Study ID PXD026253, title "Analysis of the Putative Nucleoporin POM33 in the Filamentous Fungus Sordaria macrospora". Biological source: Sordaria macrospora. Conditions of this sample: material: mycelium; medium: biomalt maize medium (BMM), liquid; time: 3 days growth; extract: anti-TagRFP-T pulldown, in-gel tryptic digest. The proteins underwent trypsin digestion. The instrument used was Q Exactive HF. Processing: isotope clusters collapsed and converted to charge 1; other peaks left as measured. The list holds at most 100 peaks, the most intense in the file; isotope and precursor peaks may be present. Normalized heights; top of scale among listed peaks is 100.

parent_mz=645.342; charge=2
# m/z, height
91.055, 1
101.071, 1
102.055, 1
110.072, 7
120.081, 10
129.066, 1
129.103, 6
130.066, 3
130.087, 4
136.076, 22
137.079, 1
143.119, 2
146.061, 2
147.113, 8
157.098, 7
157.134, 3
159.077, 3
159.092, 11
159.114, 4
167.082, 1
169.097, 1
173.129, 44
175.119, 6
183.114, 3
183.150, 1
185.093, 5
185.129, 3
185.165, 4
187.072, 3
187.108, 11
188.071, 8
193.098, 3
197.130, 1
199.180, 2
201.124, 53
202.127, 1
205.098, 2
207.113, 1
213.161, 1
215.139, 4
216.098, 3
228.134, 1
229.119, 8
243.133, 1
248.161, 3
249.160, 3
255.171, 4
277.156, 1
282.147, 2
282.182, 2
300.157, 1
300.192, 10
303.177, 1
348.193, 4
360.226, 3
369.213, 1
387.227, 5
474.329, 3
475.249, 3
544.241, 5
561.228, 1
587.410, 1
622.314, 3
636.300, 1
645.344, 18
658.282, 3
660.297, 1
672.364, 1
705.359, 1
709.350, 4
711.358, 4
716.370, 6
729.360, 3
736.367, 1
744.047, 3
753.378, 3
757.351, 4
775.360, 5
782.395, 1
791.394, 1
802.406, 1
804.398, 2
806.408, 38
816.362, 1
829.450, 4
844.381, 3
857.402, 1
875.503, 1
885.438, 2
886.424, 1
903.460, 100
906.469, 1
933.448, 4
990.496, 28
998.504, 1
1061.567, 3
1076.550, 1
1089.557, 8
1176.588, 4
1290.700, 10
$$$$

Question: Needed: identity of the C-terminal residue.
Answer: That is lysine (K).

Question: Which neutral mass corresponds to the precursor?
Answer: 1288.669 Da; that is (m/z − 1.00728) times 2.

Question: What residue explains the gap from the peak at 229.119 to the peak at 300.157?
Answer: The distance between the peaks is 71.038, which fits the residue mass of alanine (A), 71.037.

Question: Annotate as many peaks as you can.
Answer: 101.07: immonium Q, 129.10: y1-18, 130.09: y1-17, 147.11: y1, 201.12: a2, 202.13: a2 isotope, 229.12: b2, 248.16: y2, 282.15: b3-18, 300.16: b3, 474.33: y4, 587.41: y5, 645.34: p^2+, 816.36: b7, 875.50: y7, 1061.57: y9, 1176.59: y10

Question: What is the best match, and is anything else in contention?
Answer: IDADC(+57.02)QLLLTK
Estimated confidence: near certain

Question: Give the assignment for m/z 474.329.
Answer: mz=474.329; ion=y4; description=the last 4 residues (LLTK), charge 1+

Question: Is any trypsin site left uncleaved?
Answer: The peptide contains none.

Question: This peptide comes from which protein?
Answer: Tr-type G domain-containing protein (SMACR_07872, A0A8S8ZCQ3), residues 161 to 171.